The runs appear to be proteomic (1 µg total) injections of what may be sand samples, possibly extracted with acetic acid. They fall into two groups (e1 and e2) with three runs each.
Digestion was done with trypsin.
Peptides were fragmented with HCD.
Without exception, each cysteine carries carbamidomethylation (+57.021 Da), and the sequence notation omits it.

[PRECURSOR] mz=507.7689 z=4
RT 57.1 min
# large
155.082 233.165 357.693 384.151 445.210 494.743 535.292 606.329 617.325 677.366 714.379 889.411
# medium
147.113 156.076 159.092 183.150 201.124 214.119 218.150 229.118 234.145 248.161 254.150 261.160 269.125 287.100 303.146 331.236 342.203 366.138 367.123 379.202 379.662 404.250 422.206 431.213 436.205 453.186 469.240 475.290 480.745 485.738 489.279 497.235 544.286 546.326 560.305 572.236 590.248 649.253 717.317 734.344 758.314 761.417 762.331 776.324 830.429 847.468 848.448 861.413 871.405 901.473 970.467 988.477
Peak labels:
147.113  y1 +K
218.150  y2 +A
331.236  y3 +I
560.305  y5 +ND
617.325  y6 +G
714.379  y7 +P
357.693  y7(2+)
453.186  b3 +EWH
590.248  b4 +H
776.324  b5 +W
889.411  b6 +L
445.210  b6(2+)
988.477  b7 +V
494.743  b7(2+)
201.124  y2-NH3
848.448  y15-NH3(2+)
572.236  b4-H2O
758.314  b5-H2O
379.662  b5-H2O(2+)
871.405  b6-H2O
436.205  b6-H2O(2+)
970.467  b7-H2O
485.738  b7-H2O(2+)
861.413  a6
155.082  int(PG)
214.119  int(VN)
229.118  int(DI)
269.125  int(PGN)
287.100  int(GND)
384.151  int(PGND)
497.235  int(PGNDI)
159.092  imm. W
Peptide matches: {"EWHHWLVVNIPGNDIAK": 0.99}
Precursor error: +4.3 ppm | Explained intensity: 57% | Backbone bonds with an ion: 11 of 16 | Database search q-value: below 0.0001 | Observed mass: 2027.046 Da
Likely co-fragmented peptide: ANNTIYGLAAGVMTK [z=3] - y2 248.161, y3 379.202, y5 535.292, y6 606.329, y7 677.366, b7 734.344, y9 847.468